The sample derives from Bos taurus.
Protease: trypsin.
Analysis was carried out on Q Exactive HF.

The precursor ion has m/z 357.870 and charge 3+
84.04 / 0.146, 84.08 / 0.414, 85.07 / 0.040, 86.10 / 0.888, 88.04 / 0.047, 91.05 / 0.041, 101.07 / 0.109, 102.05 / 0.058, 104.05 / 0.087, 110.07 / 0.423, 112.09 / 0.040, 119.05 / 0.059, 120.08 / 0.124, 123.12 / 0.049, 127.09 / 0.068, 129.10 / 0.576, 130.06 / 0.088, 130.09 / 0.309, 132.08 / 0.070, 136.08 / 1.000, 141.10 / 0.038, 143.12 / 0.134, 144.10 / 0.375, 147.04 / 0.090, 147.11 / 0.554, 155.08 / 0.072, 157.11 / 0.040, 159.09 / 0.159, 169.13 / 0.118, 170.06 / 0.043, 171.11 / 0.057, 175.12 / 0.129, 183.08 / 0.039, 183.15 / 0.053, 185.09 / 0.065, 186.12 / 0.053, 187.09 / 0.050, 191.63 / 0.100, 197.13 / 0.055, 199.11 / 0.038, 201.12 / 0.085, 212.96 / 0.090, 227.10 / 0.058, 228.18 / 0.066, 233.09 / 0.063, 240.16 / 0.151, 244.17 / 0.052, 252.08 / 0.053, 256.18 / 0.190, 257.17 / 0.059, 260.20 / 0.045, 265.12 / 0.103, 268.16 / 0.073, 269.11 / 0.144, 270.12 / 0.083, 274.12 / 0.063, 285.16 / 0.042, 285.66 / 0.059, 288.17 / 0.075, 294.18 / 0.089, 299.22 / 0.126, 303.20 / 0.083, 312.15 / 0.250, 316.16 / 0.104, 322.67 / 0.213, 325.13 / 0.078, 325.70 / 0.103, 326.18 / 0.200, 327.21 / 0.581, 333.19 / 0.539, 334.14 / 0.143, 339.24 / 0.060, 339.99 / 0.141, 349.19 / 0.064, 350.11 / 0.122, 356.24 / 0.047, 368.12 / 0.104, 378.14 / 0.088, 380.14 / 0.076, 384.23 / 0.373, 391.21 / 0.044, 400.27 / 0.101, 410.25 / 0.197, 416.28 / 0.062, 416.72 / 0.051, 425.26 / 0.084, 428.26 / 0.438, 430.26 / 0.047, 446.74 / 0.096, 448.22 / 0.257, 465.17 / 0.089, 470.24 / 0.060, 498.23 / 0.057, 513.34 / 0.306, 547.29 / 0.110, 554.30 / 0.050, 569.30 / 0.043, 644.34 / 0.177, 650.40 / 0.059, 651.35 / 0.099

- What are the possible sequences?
  RVATPVDWK [high]

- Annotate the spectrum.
  * 147.11 = y1
* 333.19 = y2
* 448.22 = y3
* 547.29 = y4
* 644.34 = y5
* 322.67 = y5^2+
* 256.18 = b2
* 327.21 = b3
* 428.26 = b4
* 129.10 = y1-H2O
* 130.09 = y1-NH3
* 316.16 = y2-NH3
* 120.08 = b2-NH3^2+
* 410.25 = b4-H2O
* 228.18 = a2
* 299.22 = a3
* 400.27 = a4
* 312.15 = int PVD
* 498.23 = int PVDW
* 84.08 = K-NH3 immonium
* 88.04 = D immonium
* 112.09 = R-NH3 immonium
* 159.09 = W immonium
Likely also present: YEMHPLGVK/3 at m/z 358.52, with y3 303.20, y4 416.28, y5 513.34, y6 650.40